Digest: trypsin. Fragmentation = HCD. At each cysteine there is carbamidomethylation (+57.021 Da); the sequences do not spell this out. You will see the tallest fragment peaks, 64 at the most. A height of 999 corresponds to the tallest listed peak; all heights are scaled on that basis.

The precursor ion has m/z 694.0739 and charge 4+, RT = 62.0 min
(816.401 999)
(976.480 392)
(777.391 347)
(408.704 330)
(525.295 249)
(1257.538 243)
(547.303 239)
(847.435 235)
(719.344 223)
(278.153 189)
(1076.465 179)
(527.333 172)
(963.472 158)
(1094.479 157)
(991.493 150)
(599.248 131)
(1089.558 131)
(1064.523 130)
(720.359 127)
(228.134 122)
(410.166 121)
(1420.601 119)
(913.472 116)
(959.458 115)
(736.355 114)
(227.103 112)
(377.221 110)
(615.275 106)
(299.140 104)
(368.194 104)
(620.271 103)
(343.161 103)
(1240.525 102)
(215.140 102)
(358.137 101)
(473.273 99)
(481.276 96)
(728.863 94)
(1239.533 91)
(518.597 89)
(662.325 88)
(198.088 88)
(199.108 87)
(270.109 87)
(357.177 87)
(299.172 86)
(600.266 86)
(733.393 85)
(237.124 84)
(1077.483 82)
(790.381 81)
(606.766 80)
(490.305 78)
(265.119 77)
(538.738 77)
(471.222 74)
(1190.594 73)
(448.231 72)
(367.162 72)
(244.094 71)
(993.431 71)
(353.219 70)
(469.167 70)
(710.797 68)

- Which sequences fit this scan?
  #1 LNDPEHSAETYYYTIENDQLVMK (prob. 99%)

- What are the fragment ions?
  {"228.134": "b2", "278.153": "y2", "343.161": "b3", "357.177": "internal IEN", "358.137": "internal NDQ", "377.221": "y3", "471.222": "internal NDQL", "473.273": "y4-NH3", "490.305": "y4", "538.738": "b10-H2O(2+)", "620.271": "b11-H2O(2+)", "710.797": "b12(2+)", "733.393": "y6", "847.435": "y7", "959.458": "y8-NH3", "976.480": "y8", "993.431": "b9", "1076.465": "b10-H2O", "1089.558": "y9", "1094.479": "b10", "1239.533": "b11-H2O", "1240.525": "b11-NH3", "1257.538": "b11", "1420.601": "b12"}
Probable co-eluting peptide: AVQSLPEGTMTFPGDVSWR [z=3] - b3 299.172, y3 448.231, y4 547.303, y5 662.325, y6 719.344, y7 816.401, y8 963.472, y9 1064.523